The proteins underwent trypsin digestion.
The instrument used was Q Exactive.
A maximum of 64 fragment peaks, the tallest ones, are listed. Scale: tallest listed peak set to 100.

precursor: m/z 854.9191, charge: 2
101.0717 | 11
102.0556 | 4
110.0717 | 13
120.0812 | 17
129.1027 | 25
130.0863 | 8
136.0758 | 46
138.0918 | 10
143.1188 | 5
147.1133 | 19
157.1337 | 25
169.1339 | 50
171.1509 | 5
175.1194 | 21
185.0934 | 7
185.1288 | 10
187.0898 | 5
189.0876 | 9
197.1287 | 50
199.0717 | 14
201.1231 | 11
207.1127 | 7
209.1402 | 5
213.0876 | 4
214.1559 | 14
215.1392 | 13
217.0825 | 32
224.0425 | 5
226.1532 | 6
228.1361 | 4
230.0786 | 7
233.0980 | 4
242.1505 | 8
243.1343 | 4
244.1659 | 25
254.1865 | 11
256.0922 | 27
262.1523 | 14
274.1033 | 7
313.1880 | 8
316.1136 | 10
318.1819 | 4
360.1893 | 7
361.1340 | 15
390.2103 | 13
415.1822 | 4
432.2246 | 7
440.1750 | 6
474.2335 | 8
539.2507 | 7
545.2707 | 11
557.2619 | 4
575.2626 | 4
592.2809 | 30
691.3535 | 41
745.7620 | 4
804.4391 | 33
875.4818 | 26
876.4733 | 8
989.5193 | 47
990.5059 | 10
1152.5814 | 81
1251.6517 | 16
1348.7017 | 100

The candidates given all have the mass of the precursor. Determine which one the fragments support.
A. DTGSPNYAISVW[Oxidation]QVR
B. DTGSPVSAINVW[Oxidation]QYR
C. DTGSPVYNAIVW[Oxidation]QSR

C

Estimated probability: 0.90
Fragment annotation:
ion	m/z
y1	175.1194
y2	262.1523
y3	390.2103
y4	592.2809
y5	691.3535
y6	804.4391
y7	875.4818
y8	989.5193
y9	1152.5814
y10	1251.6517
y11	1348.7017
b2	217.0825
b3	274.1033
b4	361.1340
b6	557.2619
y4-17	575.2626
b2-18	199.0717
b3-18	256.0922
b5-18	440.1750
b6-18	539.2507
a2	189.0876
internal AI-28	157.1337
internal PV-28	169.1339
internal SP	185.0934
internal AI	185.1288
internal PV	197.1287
internal PVYN	474.2335
internal PVYNA	545.2707
Q immonium	101.0717
Y immonium	136.0758